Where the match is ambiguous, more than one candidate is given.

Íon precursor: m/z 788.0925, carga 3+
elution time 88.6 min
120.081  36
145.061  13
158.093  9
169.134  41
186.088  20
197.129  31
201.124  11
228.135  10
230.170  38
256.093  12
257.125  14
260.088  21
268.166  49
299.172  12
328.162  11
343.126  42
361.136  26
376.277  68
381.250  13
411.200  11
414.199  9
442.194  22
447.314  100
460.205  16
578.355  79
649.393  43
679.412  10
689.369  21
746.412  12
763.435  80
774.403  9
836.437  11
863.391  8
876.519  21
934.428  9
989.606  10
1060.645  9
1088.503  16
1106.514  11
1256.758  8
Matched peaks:
mz,ion
376.277,y1 +K(+229.16)
447.314,y2 +A
578.355,y3 +M
649.393,y4 +A
763.435,y5 +N
876.519,y6 +L
989.606,y7 +L
1060.645,y8 +A
1256.758,y10 +PV
679.412,y11++ +T
145.061,b2 +SG
260.088,b3 +D
361.136,b4 +T
460.205,b5 +V
863.391,b10
934.428,b11 +A
1106.514,b13 +AT
746.412,y5-NH3
343.126,b4-H2O
442.194,b5-H2O
1088.503,b13-H2O
158.093,int(NA-CO)
169.134,int(PV-CO)
186.088,int(NA)
197.129,int(PV)
201.124,int(TV)
228.135,int(LN)
257.125,int(AGGA)
268.166,int(PVA)
299.172,int(LNA)
381.250,int(PVAL)
120.081,imm(F)
230.170,cleaved tag
Sequence: SGDTVFAGGAAATPVALLNAMAK(+229.16)
Match probability: 99%
Other contenders: n/a
Chemical formula: C101[13C]4H173N26[15N]O32S
Calculated mass: 2361.2565 Da
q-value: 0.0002
From protein: GM14349p (anon-WO0153538.36, Q9VAC1)
Position in protein: 60-82
Organism: Drosophila melanogaster
Observed mass: 2361.256 Da

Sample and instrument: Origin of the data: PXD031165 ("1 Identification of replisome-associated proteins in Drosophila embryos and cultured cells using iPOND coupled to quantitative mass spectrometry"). Organism: Drosophila melanogaster. Sample conditions: extract: iPOND streptavidin pull-down of EdU-labelled nascent chromatin; multiplexed conditions: EdU pulse and thymidine chase replicates. Protein digestion was performed with trypsin. Peptide fragmentation: HCD.